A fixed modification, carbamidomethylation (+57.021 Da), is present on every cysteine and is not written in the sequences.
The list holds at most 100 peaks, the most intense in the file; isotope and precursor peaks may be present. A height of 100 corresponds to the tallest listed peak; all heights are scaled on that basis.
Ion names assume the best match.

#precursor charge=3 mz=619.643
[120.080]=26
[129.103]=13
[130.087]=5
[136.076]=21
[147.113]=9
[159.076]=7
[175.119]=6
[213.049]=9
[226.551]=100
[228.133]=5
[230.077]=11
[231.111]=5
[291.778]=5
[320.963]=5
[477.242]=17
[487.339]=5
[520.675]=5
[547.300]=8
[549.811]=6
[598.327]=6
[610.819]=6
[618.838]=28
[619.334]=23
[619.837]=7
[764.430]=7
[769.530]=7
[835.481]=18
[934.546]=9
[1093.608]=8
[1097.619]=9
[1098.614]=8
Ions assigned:
175.12 → y1 +R
487.34 → y4 +IAK
764.43 → y6 +NY
835.48 → y7 +A
934.55 → y8 +V
1097.62 → y9 +Y
230.08 → b2 +DN
213.05 → b2-NH3
136.08 → immonium Y
1098.61 → y9 isotope
Hits:
1. DNTGSVGEYVANYIAKR - 0.90
PTMs: none
Chemical formula: C80H125N23O28
Theoretical neutral mass: 1855.9064 Da
Backbone bonds with an ion: 7 of 16
Protein match: Glucosamine-6-phosphate isomerase (FOMPIDRAFT_1031964, S8E2D5)
Measured neutral mass: 1855.907 Da

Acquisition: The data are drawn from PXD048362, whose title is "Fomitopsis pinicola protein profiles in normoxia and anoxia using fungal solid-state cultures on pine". Species: Fomitopsis pinicola. Enzymatic digestion was performed using trypsin. The instrument was Orbitrap Exploris 480.